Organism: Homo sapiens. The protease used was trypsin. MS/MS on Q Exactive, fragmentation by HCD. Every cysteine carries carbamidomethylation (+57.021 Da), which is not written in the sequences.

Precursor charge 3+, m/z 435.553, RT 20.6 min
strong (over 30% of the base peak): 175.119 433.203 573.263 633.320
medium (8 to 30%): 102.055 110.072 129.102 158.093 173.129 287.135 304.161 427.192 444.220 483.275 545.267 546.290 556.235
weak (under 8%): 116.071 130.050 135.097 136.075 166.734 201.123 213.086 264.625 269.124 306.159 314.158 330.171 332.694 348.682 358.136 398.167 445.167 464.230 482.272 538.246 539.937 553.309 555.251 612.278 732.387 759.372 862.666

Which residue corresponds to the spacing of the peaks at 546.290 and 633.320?
Gap 87.030: serine (S), residue mass 87.032.

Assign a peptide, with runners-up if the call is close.
KSGGNEVSIEER - very strong, 99%

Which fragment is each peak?
m/z 175.119: y1
m/z 304.161: y2
m/z 433.203: y3
m/z 546.290: y4
m/z 633.320: y5
m/z 732.387: y6
m/z 545.267: y10^2
m/z 444.220: b5
m/z 573.263: b6
m/z 287.135: b6^2
m/z 158.093: y1-NH3
m/z 427.192: b5-NH3
m/z 555.251: b6-H2O
m/z 556.235: b6-NH3
m/z 173.129: int. SI-CO
m/z 201.123: int. SI
m/z 358.136: int. GGNE
m/z 102.055: E immonium

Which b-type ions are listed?
b5 and b6.

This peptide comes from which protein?
WD repeat-containing protein 43 (WDR43, Q15061), residues 430 to 441.

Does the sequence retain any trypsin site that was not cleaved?
n = 1; after K1.

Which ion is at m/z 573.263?
The signal at m/z 573.263 is annotated b6: the first 6 residues (KSGGNE), charge 1+.